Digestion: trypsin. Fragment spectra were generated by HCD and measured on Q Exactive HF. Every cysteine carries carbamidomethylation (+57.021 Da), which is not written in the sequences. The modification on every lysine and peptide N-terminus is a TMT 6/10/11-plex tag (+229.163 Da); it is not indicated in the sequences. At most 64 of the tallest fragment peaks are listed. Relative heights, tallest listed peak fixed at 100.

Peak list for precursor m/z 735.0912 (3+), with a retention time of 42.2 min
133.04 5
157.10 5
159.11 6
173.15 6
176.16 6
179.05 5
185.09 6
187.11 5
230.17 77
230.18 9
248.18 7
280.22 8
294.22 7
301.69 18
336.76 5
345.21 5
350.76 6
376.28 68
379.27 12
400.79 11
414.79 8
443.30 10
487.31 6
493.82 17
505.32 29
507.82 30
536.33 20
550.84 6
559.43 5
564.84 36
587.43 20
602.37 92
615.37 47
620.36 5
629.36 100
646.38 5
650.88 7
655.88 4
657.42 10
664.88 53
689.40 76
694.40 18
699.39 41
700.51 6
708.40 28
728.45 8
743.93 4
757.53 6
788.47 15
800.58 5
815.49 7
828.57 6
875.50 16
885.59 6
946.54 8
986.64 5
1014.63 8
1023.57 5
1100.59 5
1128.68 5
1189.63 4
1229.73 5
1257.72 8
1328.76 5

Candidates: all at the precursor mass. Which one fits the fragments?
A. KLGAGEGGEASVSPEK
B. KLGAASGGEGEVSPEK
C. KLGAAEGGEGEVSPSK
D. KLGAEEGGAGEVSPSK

A fits best.

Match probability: 99%
Peak identities: 376.28 [y1], 505.32 [y2], 602.37 [y3], 301.69 [y3++], 689.40 [y4], 345.21 [y4++], 788.47 [y5], 875.50 [y6], 946.54 [y7], 1189.63 [y10], 587.43 [b1], 294.22 [b1++], 700.51 [b2], 350.76 [b2++], 757.53 [b3], 379.27 [b3++], 828.57 [b4], 414.79 [b4++], 885.59 [b5], 443.30 [b5++], 1014.63 [b6], 507.82 [b6++], 536.33 [b7++], 1128.68 [b8], 564.84 [b8++], 1257.72 [b9], 629.36 [b9++], 1328.76 [b10], 664.88 [b10++], 708.40 [b11++], 487.31 [y2-H2O], 620.36 [b9-H2O++], 655.88 [b10-H2O++], 699.39 [b11-H2O++], 559.43 [a1], 800.58 [a4], 986.64 [a6], 1229.73 [a9], 157.10 [internal SP-CO], 159.11 [internal SV-CO], 185.09 [internal SP], 187.11 [internal SV], 230.17 [tag ion]